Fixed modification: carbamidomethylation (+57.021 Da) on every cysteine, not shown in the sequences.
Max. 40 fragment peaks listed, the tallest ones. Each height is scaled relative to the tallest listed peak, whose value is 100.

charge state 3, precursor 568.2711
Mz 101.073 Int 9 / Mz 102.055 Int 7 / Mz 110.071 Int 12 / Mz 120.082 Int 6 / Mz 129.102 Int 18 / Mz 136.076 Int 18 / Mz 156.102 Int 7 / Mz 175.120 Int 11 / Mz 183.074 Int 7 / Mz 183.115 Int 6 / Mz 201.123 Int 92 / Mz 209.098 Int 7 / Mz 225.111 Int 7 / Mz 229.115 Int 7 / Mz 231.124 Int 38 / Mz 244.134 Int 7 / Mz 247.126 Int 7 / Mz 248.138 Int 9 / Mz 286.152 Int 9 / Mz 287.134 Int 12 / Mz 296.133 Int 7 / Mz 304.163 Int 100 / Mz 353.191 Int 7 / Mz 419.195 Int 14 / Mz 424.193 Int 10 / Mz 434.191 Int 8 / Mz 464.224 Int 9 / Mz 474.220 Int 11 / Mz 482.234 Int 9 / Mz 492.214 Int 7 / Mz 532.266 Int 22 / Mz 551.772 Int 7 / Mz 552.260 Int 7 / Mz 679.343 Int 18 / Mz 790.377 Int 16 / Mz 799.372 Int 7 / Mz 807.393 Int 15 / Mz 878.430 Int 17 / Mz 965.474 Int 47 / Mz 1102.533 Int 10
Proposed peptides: {"DIEDKHSAQFIDER": 0.99}
Molecular formula: C72H111N21O27; Calculated mass: 1701.7958 Da; Matched intensity: 67%; Bonds covered: 10 of 13; Taxon: Oryctolagus cuniculus; Measured neutral mass: 1701.791 Da; Order taken from the database: D1-I2, E3-K5
Ions assigned: 304.163 = y2 | 201.123 = a2 | 965.474 = y8 | 532.266 = y4 | 679.343 = y5 | 878.430 = y7 | 790.377 = y6-NH3 | 807.393 = y6 | 419.195 = y3 | 110.071 = imm. H | 287.134 = y2-NH3 | 175.120 = y1 | 424.193 = HSAQ internal | 1102.533 = y9 | 286.152 = y2-H2O | 229.115 = b2 | 102.055 = imm. E | 551.772 = y9(2+) | 120.082 = imm. F

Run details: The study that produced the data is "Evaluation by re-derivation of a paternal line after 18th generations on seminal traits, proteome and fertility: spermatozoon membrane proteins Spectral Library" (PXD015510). Organism(s): Oryctolagus cuniculus cuniculus. The study asks whether 18 generations of selection for daily growth in a paternal rabbit line changed seminal traits, seminal plasma and sperm proteome, and fertility, comparing two groups re-derived from vitrified embryos. This dataset is the spectral library for spermatozoon membrane proteins, built from a pool of all membrane samples. Pooled sperm membrane protein extracts resolved by 1D SDS-PAGE, 5 gel slices in-gel trypsin digested; nanoLC C18 30-min gradient on TripleTOF 5600, data-dependent acquisition for SWATH spectral library. Recorded for this sample: strain: paternal line R; material: spermatozoa. Digested with trypsin. Recorded on TripleTOF 5600.